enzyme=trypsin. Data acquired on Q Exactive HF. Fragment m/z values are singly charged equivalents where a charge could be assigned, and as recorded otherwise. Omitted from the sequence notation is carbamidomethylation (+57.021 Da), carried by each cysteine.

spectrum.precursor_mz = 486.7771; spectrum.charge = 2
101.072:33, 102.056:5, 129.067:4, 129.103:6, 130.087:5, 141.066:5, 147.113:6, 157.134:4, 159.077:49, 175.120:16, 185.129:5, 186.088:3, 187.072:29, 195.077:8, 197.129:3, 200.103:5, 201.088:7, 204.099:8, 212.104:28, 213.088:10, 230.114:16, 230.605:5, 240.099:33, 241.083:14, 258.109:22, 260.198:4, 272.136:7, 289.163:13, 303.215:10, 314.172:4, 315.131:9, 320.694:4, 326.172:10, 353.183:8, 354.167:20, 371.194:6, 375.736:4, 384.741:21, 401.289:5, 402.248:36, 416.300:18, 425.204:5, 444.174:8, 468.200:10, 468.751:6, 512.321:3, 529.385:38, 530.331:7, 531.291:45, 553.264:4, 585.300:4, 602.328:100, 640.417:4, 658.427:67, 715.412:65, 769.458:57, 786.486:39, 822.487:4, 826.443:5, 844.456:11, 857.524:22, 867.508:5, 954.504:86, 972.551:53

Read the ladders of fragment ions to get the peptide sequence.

Neutral precursor mass: 971.540 Da, from m/z 486.7771 at charge 2+.

From the C-terminus, the y series, with water plus one proton (19.018) as its origin:
y1 147.113: +128.095 = K
y2 303.215: +156.102 = R
y3 416.300: +113.085 = L/I
y4 529.385: +113.085 = L/I
y5 658.427: +129.042 = E
y6 786.486: +128.059 = Q
y7 857.524: +71.038 = A
From the last y ion to the whole peptide (MH+): 115.02 = D

We read the b series from the N-terminus, starting from a proton (1.007):
b(n) 187.072: +186.065 = possibly W, or A + D, or E + G (order not shown)
b(n) 315.131: +128.059 = Q
b(n) 444.174: +129.043 = E
b(n) 826.443: +382.269 = a gap of unknown composition
From the last b ion to the whole peptide (MH+, less water): 128.09 = K

Peptide match DAQELLRK; calc. mass 971.540 Da. The mass differences alone cannot distinguish L from I.

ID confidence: 99%
Annotated peaks:
658.427 → y5
769.458 → y6-NH3
972.551 → precursor
159.077 → a2
786.486 → y6
529.385 → y4
101.072 → immonium Q
187.072 → b2
857.524 → y7
384.741 → y6-H2O^2
416.300 → y3
303.215 → y2
315.131 → b3
353.183 → internal QEL-H2O
444.174 → b4
129.103 → y1-H2O
147.113 → y1
371.194 → internal QEL
130.087 → y1-NH3
826.443 → b7
102.056 → immonium E
640.417 → y5-H2O
512.321 → internal ELLR